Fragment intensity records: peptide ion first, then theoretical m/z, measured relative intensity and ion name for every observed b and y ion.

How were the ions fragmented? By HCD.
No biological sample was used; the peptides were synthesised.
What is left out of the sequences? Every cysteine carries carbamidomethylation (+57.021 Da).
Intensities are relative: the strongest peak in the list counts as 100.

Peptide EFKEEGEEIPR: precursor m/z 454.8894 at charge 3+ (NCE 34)
136.589 = 7 [y2^2]
175.119 = 66 [y1]
272.172 = 100 [y2]
277.118 = 5 [b2]
385.256 = 35 [y3]
405.213 = 4 [b3]
415.206 = 3 [y7^2]
514.298 = 61 [y4]
534.256 = 5 [b4]
543.775 = 4 [y9^2]
643.341 = 8 [y5]
700.362 = 6 [y6]
829.405 = 7 [y7]
958.448 = 7 [y8]

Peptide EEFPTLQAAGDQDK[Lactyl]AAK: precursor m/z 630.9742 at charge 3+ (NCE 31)
145.097 = 1 [y3^2]
147.113 = 100 [y1]
218.150 = 38 [y2]
245.155 = 3 [y4^2]
259.092 = 37 [b2]
289.187 = 26 [y3]
366.698 = 2 [y6^2]
406.161 = 19 [b3]
424.211 = 7 [y7^2]
452.722 = 6 [y8^2]
488.241 = 24 [y9^2]
489.303 = 22 [y4]
604.261 = 20 [b5]
604.330 = 31 [y5]
644.331 = 1 [y12^2]
694.854 = 1 [y13^2]
717.345 = 19 [b6]
732.389 = 27 [y6]
743.381 = 6 [y14^2]
801.868 = 2 [b14^2]
837.386 = 2 [b15^2]
845.404 = 10 [b7]
847.416 = 28 [y7]
904.437 = 78 [y8]
916.441 = 12 [b8]
975.474 = 44 [y9]
987.478 = 3 [b9]
1046.511 = 58 [y10]
1174.570 = 2 [y11]

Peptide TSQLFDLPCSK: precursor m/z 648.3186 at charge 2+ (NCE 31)
147.113 = 18 [y1]
189.087 = 19 [b2]
234.145 = 14 [y2]
302.660 = 1 [y5^2]
317.146 = 41 [b3]
394.175 = 12 [y3]
430.230 = 19 [b4]
433.707 = 1 [y7^2]
491.228 = 100 [y4]
554.279 = 3 [y9^2]
577.298 = 4 [b5]
604.312 = 32 [y5]
692.325 = 1 [b6]
719.339 = 42 [y6]
805.409 = 1 [b7]
866.408 = 56 [y7]
979.492 = 28 [y8]
1107.550 = 4 [y9]

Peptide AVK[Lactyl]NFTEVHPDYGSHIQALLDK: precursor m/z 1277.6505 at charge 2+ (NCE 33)
147.113 = 29 [y1]
171.113 = 23 [b2]
262.140 = 73 [y2]
371.229 = 72 [b3]
375.224 = 43 [y3]
485.272 = 34 [b4]
488.308 = 47 [y4]
559.345 = 39 [y5]
632.340 = 39 [b5]
800.488 = 28 [y7]
862.430 = 29 [b7]
998.482 = 34 [b17^2]
1098.558 = 100 [b9]
1310.638 = 43 [b11]
1456.743 = 98 [y13]
1593.802 = 45 [y14]

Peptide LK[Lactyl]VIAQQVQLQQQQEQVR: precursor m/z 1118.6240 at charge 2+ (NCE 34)
175.119 = 43 [y1]
274.187 = 13 [y2]
314.207 = 100 [b2]
402.246 = 11 [y3]
413.276 = 76 [b3]
526.360 = 13 [b4]
531.289 = 13 [y4]
597.397 = 9 [b5]
659.347 = 19 [y5]
787.406 = 15 [y6]
853.514 = 6 [b7]
915.464 = 27 [y7]
1043.523 = 38 [y8]
1156.607 = 30 [y9]
1284.666 = 50 [y10]
1383.734 = 33 [y11]
1511.792 = 28 [y12]
1639.851 = 24 [y13]
1710.888 = 24 [y14]

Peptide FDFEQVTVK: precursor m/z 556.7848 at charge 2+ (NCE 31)
147.113 = 37 [y1]
246.181 = 12 [y2]
263.103 = 89 [b2]
347.229 = 18 [y3]
425.737 = 4 [y7^2]
446.297 = 6 [y4]
539.214 = 5 [b4]
574.356 = 38 [y5]
703.398 = 69 [y6]
850.467 = 100 [y7]
965.494 = 69 [y8]

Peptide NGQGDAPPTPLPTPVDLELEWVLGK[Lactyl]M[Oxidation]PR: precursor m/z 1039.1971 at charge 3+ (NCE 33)
175.119 = 66 [y1]
272.172 = 37 [y2]
300.130 = 20 [b3]
419.207 = 28 [y3]
543.216 = 15 [b6]
619.323 = 16 [y4]
676.345 = 100 [y5]
789.429 = 73 [y6]
838.369 = 42 [b9]
888.497 = 22 [y7]
1074.576 = 18 [y8]

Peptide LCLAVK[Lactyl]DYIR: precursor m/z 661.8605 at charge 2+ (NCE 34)
175.119 = 31 [y1]
288.203 = 6 [y2]
433.243 = 3 [y6^2]
451.266 = 25 [y3]
566.293 = 19 [y4]
766.409 = 46 [y5]
865.478 = 52 [y6]
936.515 = 100 [y7]
1049.599 = 98 [y8]